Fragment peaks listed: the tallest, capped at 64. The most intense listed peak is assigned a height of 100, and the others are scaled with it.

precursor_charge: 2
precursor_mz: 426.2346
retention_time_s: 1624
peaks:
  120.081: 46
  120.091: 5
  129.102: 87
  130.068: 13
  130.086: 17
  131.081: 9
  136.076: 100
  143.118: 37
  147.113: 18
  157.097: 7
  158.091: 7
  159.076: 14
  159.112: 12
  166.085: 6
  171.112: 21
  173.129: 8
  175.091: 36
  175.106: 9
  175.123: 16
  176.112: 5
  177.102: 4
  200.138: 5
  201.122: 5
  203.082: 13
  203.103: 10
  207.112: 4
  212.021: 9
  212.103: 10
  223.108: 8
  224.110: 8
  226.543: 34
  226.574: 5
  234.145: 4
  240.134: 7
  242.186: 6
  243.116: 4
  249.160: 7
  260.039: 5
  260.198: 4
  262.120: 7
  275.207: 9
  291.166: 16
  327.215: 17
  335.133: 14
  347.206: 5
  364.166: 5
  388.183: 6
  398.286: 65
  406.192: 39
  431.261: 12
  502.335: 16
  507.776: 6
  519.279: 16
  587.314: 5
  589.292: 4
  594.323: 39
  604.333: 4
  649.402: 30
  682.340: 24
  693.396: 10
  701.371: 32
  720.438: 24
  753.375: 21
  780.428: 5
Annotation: y1 147.113, y2 260.198, y4 431.261, y5 594.323, y6 693.396, y6++ 347.206, y7 780.428, b2 159.076, y1-H2O 129.102, y1-NH3 130.086, y2-H2O 242.186, b3-H2O 240.134, a2 131.081, int(YGN) 335.133, Y immonium 136.076
Top hit: ASVYGNLK (prob. 99%)
PTMs: none
Error: -0.3 ppm
Cleavages seen: 6 of 7
Protein's organism: Fervidobacterium changbaicum
Precursor neutral mass: 850.455 Da
Residues whose order the peaks leave open: G5-N6
Probable second peptide in the scan: VAYLDGSK, 2+, precursor 426.73. Ions: b2 171.112, y2 234.145, y3 291.166, y4 406.192, y5 519.279, y6 682.340, y7 753.375

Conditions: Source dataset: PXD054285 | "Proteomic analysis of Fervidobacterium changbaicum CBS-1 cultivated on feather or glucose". The sample was sourced from Fervidobacterium changbaicum. Sample conditions: strain: CBS-1; genome: CP026721. Cleavage enzyme: trypsin. The measurements were made on Orbitrap Exploris 480.